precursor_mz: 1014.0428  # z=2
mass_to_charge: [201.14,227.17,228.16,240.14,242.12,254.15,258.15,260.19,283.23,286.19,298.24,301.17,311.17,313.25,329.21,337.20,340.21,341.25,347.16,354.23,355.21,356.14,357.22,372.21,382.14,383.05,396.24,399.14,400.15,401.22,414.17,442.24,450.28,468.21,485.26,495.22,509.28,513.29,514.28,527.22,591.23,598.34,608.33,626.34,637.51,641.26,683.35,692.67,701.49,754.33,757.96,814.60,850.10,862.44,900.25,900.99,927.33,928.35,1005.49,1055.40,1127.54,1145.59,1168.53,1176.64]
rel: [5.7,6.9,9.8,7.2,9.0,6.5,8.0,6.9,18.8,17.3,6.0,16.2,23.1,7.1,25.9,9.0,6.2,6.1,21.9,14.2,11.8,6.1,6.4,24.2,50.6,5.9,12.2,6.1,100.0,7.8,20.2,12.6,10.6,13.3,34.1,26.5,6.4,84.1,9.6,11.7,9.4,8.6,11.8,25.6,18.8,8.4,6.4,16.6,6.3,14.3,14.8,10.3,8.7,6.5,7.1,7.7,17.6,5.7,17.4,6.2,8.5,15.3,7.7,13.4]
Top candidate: AGVTAIIQPGGSIRDEDSIK (confidence 99%)
Modifications: none | Formula: C86H147N25O31 | Calculated monoisotopic mass: 2026.0695 Da | Intensity explained: 63% | Bond coverage: 11 of 19 | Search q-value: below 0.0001 | Order not shown by the fragments: A1-V3, G10-I13, R14-D15, E16-D17, I19-K20
Marked peaks: b3 (228.16); y2-H2O (242.12); y2 (260.19); a4 (301.17); b4-H2O (311.17); b4 or y3-H2O (329.21); y3 (347.16); a5 (372.21); b5-H2O (382.14); b5-H2O 13C (383.05); b5 (400.15); b5 13C (401.22); a6 (485.26); b6-H2O (495.22); b6 (513.29); b6 13C (514.28); y5 (591.23); a7 (598.34); b7-H2O (608.33); b7 (626.34); y12++ (637.51); y13++ (701.49); b8 (754.33); y14++ (757.96); y15++ (814.60); y16++ (850.10); y7 (862.44); y11 (1176.64)

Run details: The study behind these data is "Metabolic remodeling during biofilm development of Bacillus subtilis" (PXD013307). Sample: Bacillus subtilis subsp. subtilis NCIB 3610 = ATCC 6051 = DSM 10. Sample conditions: strain: NCIB 3610; material: pellicle biofilm cells; time: 28 h. enzyme=trypsin. Fragmentation type: HCD. Expect fragment mass errors of up to 0.5 m/z.